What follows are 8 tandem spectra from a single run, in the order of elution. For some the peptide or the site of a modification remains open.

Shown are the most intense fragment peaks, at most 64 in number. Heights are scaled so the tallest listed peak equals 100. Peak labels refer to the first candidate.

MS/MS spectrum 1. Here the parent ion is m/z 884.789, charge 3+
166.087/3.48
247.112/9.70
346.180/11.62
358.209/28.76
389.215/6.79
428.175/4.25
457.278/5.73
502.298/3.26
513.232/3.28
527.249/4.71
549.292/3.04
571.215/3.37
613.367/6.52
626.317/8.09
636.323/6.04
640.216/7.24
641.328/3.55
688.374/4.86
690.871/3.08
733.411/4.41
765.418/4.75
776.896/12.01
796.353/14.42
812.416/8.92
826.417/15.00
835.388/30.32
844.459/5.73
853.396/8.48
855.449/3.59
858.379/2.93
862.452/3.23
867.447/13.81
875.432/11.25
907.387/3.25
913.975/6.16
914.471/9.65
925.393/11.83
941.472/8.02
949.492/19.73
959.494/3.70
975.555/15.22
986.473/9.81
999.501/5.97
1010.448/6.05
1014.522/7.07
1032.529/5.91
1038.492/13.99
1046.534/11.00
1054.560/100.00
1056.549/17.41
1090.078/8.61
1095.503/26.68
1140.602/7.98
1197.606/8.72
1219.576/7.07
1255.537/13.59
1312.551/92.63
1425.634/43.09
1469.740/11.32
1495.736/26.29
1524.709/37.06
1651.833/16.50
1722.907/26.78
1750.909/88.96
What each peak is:
- y3, 358.209
- y4, 457.278
- y6, 613.367
- y19²⁺, 913.975
- y20²⁺, 949.492
- y22²⁺, 1054.560
- y23²⁺, 1090.078
- y24²⁺, 1140.602
- b6-H2O, 527.249
- y19²⁺+i, 914.471
Putative IDs:
1. SAVDTAPLAGSSQGSRPATAVDGVVPNK, probability 0.90
Calculated mass: 2651.3515 Da; Bonds covered: 8 of 27; Species: Toxoplasma gondii; Termini: one end was not made by the enzyme; Residues the ladder does not order: S1-D4, P7-L8, G10-D22, G23-V24, P26-K28

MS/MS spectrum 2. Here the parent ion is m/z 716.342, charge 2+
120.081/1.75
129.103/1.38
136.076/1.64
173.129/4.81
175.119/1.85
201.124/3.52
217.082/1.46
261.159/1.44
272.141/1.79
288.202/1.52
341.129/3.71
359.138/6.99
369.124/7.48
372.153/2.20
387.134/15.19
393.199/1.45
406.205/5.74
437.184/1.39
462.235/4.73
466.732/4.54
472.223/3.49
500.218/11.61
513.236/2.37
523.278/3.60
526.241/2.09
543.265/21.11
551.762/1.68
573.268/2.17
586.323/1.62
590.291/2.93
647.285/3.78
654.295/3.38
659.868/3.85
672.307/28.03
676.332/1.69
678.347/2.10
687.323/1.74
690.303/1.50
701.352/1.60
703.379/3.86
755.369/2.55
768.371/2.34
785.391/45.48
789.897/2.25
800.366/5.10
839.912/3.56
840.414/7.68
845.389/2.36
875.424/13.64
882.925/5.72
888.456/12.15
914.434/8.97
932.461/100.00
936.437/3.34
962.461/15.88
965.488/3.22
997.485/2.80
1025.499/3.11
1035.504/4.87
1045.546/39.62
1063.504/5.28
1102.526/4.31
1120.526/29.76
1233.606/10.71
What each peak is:
- y1, 175.119
- y4, 406.205
- y5, 543.265
- y6, 672.307
- y7, 785.391
- y7²⁺, 393.199
- y8, 932.461
- y8²⁺, 466.732
- y9, 1045.546
- y9²⁺, 523.278
- b4, 387.134
- b5, 500.218
- b6, 647.285
- y5-NH3, 526.241
- y6-H2O, 654.295
- y7-NH3, 768.371
- b4-H2O, 369.124
- a4, 359.138
- a5, 472.223
- int. IF, 261.159
- immonium F, 120.081
Putative IDs:
1. C(pyrocam)GSVIFLEHGSSR, probability 0.70

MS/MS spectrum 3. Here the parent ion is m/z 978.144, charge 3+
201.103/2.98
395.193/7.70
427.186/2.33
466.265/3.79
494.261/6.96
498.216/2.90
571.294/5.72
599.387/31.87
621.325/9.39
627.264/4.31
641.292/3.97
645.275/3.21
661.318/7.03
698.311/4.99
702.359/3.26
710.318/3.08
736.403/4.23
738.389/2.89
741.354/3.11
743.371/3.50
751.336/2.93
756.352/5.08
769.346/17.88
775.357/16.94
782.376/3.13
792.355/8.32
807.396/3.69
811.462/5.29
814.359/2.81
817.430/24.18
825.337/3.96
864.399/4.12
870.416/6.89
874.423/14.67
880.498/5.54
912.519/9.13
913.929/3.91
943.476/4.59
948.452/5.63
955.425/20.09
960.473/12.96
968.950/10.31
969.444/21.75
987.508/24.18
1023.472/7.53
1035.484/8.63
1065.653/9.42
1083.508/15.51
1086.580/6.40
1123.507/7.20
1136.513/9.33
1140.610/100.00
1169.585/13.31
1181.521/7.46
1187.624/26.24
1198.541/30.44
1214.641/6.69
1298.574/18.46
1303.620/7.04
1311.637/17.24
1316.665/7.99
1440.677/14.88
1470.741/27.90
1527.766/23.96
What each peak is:
- y5, 599.387
- y7, 811.462
- y8, 912.519
- y10, 1140.610
- y15²⁺, 817.430
- b6, 641.292
- b7, 769.346
- b12, 1298.574
- b7-H2O, 751.336
- a7, 741.354
- int. EPPA, 395.193
- int. PPAEV, 494.261
- int. PSESEP, 627.264
- int. PSEQQQ, 698.311
Putative IDs:
1. APSEQQQPSESEPPAEVPMTPDPLTLR isolated at M+1, probability 0.90
Calculated mass: 2930.3968 Da; Bonds covered: 7 of 26; Species: Toxoplasma gondii; Residues the ladder does not order: A1-Q6, P8-E12, P13-V17, P18-M19, P21-D22, P23-R27

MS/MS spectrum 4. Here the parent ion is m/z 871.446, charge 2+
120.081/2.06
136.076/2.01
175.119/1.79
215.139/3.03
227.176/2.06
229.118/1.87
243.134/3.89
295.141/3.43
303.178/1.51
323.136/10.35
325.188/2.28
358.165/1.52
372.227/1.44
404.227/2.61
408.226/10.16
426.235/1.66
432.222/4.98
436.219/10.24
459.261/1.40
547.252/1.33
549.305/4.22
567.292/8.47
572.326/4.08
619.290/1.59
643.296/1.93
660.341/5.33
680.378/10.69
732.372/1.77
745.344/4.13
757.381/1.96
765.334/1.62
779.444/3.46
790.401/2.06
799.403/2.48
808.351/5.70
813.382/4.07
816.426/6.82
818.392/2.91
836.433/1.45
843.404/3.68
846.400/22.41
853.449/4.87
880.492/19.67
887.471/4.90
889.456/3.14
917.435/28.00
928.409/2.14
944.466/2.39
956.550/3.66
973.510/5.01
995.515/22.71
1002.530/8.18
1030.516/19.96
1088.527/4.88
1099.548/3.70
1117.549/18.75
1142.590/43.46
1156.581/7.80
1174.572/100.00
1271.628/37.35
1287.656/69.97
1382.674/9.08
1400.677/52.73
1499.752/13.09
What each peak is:
- y1, 175.119
- y2, 303.178
- y3, 432.222
- y4, 547.252
- y5, 660.341
- y7, 846.400
- y8, 917.435
- y9, 1030.516
- y10, 1117.549
- y11, 1174.572
- y12, 1287.656
- y10-H2O, 1099.548
- b4-H2O, 323.136
- b5-H2O, 436.219
- b6-H2O, 549.305
- int. EL-CO, 215.139
- int. LL, 227.176
- int. LD, 229.118
- int. EL, 243.134
- int. PGGL, 325.188
- int. ELD, 358.165
Putative IDs:
1. EPGGLLGSLAGELDEQR isolated at M+1, probability 0.99
Calculated mass: 1739.8690 Da; Bonds covered: 11 of 16; Species: Toxoplasma gondii; Residues the ladder does not order: E1-L5, G11-E12

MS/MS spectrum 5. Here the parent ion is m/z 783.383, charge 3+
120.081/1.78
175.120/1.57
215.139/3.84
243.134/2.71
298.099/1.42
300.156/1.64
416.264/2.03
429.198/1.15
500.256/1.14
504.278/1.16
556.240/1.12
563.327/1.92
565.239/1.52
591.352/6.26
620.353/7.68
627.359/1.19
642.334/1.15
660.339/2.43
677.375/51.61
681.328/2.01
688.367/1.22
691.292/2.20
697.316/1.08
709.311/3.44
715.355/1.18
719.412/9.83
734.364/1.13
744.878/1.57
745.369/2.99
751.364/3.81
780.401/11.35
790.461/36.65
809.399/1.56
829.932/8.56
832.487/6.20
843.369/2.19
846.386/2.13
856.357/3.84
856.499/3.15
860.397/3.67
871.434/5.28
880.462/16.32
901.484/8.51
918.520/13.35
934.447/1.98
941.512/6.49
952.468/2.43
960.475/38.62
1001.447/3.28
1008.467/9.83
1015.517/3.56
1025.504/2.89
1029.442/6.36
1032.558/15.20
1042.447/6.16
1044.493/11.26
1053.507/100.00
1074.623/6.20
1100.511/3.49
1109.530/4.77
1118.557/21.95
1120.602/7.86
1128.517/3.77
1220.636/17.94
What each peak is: no ion series assigned
Putative IDs: not identified

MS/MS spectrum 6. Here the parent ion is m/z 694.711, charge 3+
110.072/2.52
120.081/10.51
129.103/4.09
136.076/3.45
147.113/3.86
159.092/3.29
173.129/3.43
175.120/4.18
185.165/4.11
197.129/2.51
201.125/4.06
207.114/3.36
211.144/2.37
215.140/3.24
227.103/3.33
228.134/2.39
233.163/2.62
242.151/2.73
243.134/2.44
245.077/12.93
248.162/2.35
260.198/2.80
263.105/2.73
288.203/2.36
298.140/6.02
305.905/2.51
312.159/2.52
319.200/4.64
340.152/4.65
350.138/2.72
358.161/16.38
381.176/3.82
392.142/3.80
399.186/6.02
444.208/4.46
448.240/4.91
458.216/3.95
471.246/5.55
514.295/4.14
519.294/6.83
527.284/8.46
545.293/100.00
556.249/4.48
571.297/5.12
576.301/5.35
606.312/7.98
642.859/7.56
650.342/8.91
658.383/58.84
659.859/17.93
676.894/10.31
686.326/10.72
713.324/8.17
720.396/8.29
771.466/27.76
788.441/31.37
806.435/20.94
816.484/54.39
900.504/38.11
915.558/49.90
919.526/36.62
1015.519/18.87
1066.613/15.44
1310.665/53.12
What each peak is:
- y1, 147.113
- y2, 248.162
- y3, 319.200
- y4, 448.240
- y5, 545.293
- y6, 658.383
- y7, 771.466
- y8, 900.504
- y9, 1015.519
- b4, 519.294
- b7, 806.435
- b8, 919.526
- b9, 1066.613
- b11, 1310.665
- y1-H2O, 129.103
- y5-H2O, 527.284
- b7-H2O, 788.441
- int. LS-CO, 173.129
- int. LS, 201.125
- int. IP, 211.144
- int. EI-CO, 215.140
- int. PE, 227.103
- int. NL, 228.134
- int. EI, 243.134
- int. DE, 245.077
- int. FD, 263.105
- int. PEA, 298.140
- int. DEI-H2O, 340.152
- int. DEI, 358.161
- int. PEAT, 399.186
- int. DEII, 471.246
- immonium F, 120.081
- immonium Y, 136.076
Putative IDs:
1. KYNLSLSLFDEIIPEATK isolated at M+1, probability 0.99
Calculated mass: 2080.1092 Da; Bonds covered: 12 of 17; Residues the ladder does not order: K1-L4, S5-S7

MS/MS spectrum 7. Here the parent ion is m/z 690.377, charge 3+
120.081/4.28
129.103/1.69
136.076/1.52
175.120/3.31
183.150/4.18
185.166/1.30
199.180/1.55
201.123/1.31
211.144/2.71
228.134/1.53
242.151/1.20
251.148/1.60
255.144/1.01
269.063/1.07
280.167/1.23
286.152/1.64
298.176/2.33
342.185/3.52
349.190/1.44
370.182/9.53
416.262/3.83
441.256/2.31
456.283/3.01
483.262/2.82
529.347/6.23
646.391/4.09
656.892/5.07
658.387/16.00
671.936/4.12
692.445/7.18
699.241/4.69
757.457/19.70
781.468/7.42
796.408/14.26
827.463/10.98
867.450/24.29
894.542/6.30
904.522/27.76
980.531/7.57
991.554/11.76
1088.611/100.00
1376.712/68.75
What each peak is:
- y1, 175.120
- y3, 416.262
- y4, 529.347
- y5, 658.387
- y6, 757.457
- y7, 904.522
- y8, 991.554
- y9, 1088.611
- y12, 1376.712
- b3, 370.182
- b4, 483.262
- b8, 867.450
- y2-NH3, 286.152
- a3, 342.185
- int. LP-CO, 183.150
- int. IS, 201.123
- int. LP, 211.144
- int. LQ, 242.151
- int. PIS-H2O, 280.167
- int. PIS, 298.176
- immonium F, 120.081
Putative IDs:
1. C(pyrocam)IILPISSNPSFVELLQR, probability 0.70

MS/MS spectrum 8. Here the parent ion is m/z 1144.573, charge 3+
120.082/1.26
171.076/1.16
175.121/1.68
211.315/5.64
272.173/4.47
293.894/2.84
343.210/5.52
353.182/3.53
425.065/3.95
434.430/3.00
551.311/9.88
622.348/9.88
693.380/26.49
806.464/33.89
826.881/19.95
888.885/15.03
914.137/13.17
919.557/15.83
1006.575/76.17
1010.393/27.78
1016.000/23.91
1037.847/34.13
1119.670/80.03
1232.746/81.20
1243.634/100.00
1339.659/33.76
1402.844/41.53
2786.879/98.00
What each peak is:
- y1, 175.121
- y2, 272.173
- y3, 343.210
- y5, 551.311
- y6, 622.348
- y7, 693.380
- y8, 806.464
- y9, 919.557
- y10, 1006.575
- y11, 1119.670
- y12, 1232.746
- y14, 1402.844
- immonium F, 120.082
Putative IDs:
1. LSSSSTFDEDEEAASTQELGLILSLLAAAHAPR isolated at M+2, probability 0.65
2. LSSSSTFDEDEEAASTQ(deam)ELGLILSLLAAAHAPR isolated at M+1, probability 0.25
The 1 Da shift has two readings: isotope or deamidation.
Species: Toxoplasma gondii

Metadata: The study covers Homo sapiens and Toxoplasma gondii RH. The sample: strain: RH AP2XII-1 mAID / AP2XI-2 mAID; material: infected human foreskin fibroblast cells; genotype: AP2XII-1 and AP2XI-2 conditional double knockdown (auxin-inducible degron); treatment: indole-3-acetic acid (AP2 depletion); time: 48 h; medium: DMEM with 10% fetal bovine serum. The proteins underwent trypsin digestion. The experiment used Q Exactive HF as its mass spectrometer.